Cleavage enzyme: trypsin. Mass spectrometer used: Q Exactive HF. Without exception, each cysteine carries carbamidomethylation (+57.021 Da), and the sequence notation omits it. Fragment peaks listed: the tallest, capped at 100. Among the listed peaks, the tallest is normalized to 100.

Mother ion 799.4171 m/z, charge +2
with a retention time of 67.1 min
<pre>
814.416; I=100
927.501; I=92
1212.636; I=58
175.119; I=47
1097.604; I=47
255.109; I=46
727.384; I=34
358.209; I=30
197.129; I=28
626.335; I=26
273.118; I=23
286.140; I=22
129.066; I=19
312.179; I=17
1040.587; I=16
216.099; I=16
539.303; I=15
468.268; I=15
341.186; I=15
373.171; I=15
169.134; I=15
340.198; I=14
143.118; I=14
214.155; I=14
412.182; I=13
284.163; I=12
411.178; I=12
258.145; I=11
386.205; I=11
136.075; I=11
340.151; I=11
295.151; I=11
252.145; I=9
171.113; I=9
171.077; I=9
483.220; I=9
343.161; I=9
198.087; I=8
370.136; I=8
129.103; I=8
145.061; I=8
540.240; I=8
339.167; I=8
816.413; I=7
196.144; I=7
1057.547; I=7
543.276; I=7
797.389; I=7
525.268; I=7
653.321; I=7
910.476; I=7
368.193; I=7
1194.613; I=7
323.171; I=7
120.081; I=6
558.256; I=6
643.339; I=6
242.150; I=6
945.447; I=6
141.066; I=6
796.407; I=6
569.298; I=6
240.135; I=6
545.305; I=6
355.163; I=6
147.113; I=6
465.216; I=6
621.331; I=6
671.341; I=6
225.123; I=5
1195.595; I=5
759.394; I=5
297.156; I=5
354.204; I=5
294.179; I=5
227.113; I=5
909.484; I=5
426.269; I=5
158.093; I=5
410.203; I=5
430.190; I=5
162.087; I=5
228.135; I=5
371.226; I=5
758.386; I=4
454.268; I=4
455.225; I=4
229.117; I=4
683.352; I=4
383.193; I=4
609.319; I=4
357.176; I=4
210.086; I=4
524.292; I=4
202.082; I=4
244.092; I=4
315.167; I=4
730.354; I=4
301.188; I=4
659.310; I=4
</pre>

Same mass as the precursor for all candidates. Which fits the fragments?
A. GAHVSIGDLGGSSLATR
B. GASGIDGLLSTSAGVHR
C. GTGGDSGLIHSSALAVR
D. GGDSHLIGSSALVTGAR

Choice B, GASGIDGLLSTSAGVHR.

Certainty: very high
Identified fragments: 175.119: y1 | 312.179: y2 | 468.268: y4 | 539.303: y5 | 626.335: y6 | 727.384: y7 | 814.416: y8 | 927.501: y9 | 1040.587: y10 | 1097.604: y11 | 1212.636: y12 | 129.066: b2 | 216.099: b3 | 273.118: b4 | 386.205: b5 | 558.256: b7 | 671.341: b8 | 158.093: y1-NH3 | 295.151: y2-NH3 | 609.319: y6-NH3 | 796.407: y8-H2O | 797.389: y8-NH3 | 909.484: y9-H2O | 910.476: y9-NH3 | 1194.613: y12-H2O | 1195.595: y12-NH3 | 683.352: y14-NH3++ | 198.087: b3-H2O | 255.109: b4-H2O | 368.193: b5-H2O | 483.220: b6-H2O | 540.240: b7-H2O | 653.321: b8-H2O | 358.209: a5 | 643.339: a8 | 143.118: GI-CO internal | 145.061: SG internal | 171.113: GI internal | 228.135: AGV internal | 229.117: ID internal | 240.135: SGI-H2O internal | 258.145: SGI internal | 286.140: GID internal | 315.167: SAGV internal | 343.161: GIDG internal | 371.226: GLLS internal | 373.171: SGID internal